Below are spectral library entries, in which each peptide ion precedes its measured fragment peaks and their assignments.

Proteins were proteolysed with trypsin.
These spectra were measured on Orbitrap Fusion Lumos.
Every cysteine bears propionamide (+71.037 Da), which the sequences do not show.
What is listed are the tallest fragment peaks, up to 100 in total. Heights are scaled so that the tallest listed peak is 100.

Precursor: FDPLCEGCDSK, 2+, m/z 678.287
120.081   29 immonium F
129.102   11 y1-H2O+
133.338   10
147.059   19
147.114   10 y1+
149.314   10
178.309   41
178.329   70
183.150   45 int PL-CO
195.414   12
211.145   20 int PL
217.097   21
224.043   15
234.146   27 y2+
235.107   17 a2+
262.841   12
263.104   20 b2+
265.061   11
266.403   13
313.188   45
348.197   16
380.897   14
444.228   16
547.237   53 y9++
580.245   17 y5+
629.473   12
660.376   100
709.293   21 y6+
883.330   99 y7+
975.584   17
996.407   34 y8+
1093.468   45 y9+
Conf.: 99%

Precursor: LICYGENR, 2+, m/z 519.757
130.032   2
136.076   1 immonium Y
147.059   10
149.045   8
167.056   29
168.056   3
175.119   2 y1+
178.330   1
192.069   8
199.181   30 a2+
223.064   5
224.041   4
227.176   5 b2+
239.095   9
243.110   3
260.107   3
260.139   3
261.091   3
272.137   1 y2-NH3+
276.073   1
278.118   2
281.053   4
283.031   1
288.139   1
289.163   5 y2+
294.084   2
296.046   2
296.198   2
299.063   100
308.161   2
310.123   4
326.970   1
338.118   1
344.978   18
355.071   2
359.030   18
371.169   1
372.123   1
401.224   2 b3+
406.673   4 y6++
415.038   25
429.089   1
458.201   1 y4-NH3+
475.227   14 y4+
501.120   1
621.265   1 y5-NH3+
638.290   22 y5+
692.301   7
795.310   3 y6-NH3+
812.335   63 y6+
925.419   5 y7+
Conf.: 99%